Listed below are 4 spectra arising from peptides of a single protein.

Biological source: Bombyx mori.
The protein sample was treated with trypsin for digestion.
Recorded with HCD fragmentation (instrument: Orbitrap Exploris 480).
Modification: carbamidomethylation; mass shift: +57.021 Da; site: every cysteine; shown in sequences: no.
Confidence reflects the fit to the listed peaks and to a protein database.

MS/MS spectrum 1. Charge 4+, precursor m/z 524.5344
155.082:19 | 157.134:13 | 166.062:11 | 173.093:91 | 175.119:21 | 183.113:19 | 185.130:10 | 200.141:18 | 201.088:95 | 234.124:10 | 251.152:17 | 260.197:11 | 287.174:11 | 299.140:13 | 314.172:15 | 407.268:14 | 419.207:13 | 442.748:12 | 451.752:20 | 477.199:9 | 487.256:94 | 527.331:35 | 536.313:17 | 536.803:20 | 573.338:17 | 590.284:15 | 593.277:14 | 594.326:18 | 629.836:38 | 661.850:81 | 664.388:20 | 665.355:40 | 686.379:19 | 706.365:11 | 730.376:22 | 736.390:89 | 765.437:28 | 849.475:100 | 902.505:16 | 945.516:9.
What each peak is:
y1 +R: 175.119
y5: 527.331
y6 +H: 664.388
y7 +T: 765.437
y8 +H: 902.505
y8(2+): 451.752
y10(2+) +GI: 536.803
y12(2+) +AD: 629.836
y13(2+) +I: 686.379
y8-18(2+): 442.748
b5-18: 593.277
a2: 200.141
Putative peptide: QVYYGIIADGIHTHPAALR, probability 99%

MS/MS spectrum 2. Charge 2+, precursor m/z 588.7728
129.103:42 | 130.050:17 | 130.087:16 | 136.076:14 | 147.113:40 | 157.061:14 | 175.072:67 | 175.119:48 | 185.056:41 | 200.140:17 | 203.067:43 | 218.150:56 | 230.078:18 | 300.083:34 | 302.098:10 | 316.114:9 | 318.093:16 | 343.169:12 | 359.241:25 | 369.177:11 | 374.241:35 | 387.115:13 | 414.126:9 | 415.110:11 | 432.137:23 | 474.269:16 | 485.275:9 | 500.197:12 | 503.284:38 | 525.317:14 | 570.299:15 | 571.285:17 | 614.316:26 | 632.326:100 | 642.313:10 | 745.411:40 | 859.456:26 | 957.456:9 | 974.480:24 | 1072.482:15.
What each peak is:
y1 +K: 147.113
y2 +A: 218.150
y4 +GV: 374.241
y5 +E: 503.284
y6 +E: 632.326
y7 +I: 745.411
y8 +N: 859.456
y9 +D: 974.480
b2 +DS: 203.067
b3 +D: 318.093
b4 +N: 432.137
y1-18: 129.103
y1-17: 130.087
y2-18: 200.140
y5-18: 485.275
y6-18: 614.316
y9-17: 957.456
b2-18: 185.056
b3-18: 300.083
b4-18: 414.126
b4-17: 415.110
a2: 175.072
DN internal: 230.078
EEG internal: 316.114
Putative peptide: DSDNIEEGVAK, probability 99%

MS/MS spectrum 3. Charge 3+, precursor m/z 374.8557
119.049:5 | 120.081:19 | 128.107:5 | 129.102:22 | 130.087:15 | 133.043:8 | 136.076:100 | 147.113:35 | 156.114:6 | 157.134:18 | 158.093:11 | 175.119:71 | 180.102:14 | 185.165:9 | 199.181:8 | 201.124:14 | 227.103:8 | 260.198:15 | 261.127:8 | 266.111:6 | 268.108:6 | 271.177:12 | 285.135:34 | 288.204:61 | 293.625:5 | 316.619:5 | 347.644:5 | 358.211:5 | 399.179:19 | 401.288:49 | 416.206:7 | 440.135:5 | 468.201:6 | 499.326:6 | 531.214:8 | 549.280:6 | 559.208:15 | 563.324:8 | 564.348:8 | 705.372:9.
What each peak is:
y1 +R: 175.119
y2 +L: 288.204
y3 +I: 401.288
y4 +Y: 564.348
b2 +FH: 285.135
b3 +N: 399.179
b4 +C: 559.208
y1-17: 158.093
y2-17: 271.177
a4: 531.214
Imm-F: 120.081
Imm-C(cam): 133.043
Imm-Y: 136.076
Putative peptide: FHNCYILR, probability 99%

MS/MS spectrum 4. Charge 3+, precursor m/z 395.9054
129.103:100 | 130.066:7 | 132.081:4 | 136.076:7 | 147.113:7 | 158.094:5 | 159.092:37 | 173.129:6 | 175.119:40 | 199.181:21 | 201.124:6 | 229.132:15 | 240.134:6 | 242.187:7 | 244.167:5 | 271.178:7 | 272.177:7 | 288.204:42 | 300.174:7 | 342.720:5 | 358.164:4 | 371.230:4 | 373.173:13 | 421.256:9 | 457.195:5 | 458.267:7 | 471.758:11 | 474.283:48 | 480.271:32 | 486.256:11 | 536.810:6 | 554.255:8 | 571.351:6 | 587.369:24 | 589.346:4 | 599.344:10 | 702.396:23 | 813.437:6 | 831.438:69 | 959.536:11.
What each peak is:
y1 +R: 175.119
y2 +I: 288.204
y3 +W: 474.283
y4 +L: 587.369
y5 +D: 702.396
y6 +E: 831.438
y7 +K: 959.536
y7(2+): 480.271
y8(2+) +I: 536.810
b5: 599.344
b5(2+): 300.174
y1-17: 158.094
y2-17: 271.178
y3-17(2+): 229.132
y7-17(2+): 471.758
a2: 199.181
a5: 571.351
IK internal: 242.187
EDL internal: 358.164
IKE internal: 371.230
KED internal: 373.173
IKED internal: 486.256
Imm-W: 159.092
Putative peptide: IIKEDLWIR, probability 99%

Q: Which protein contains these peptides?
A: N-acetylglucosamine-6-phosphate deacetylase (A0A8R2AIC6).

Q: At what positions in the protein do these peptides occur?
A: FHNCYILR (10-17), IIKEDLWIR (21-29), DSDNIEEGVAK (78-88), QVYYGIIADGIHTHPAALR (252-270).

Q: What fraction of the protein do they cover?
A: The sequence coverage is 47 of 398 residues, equal to 12%.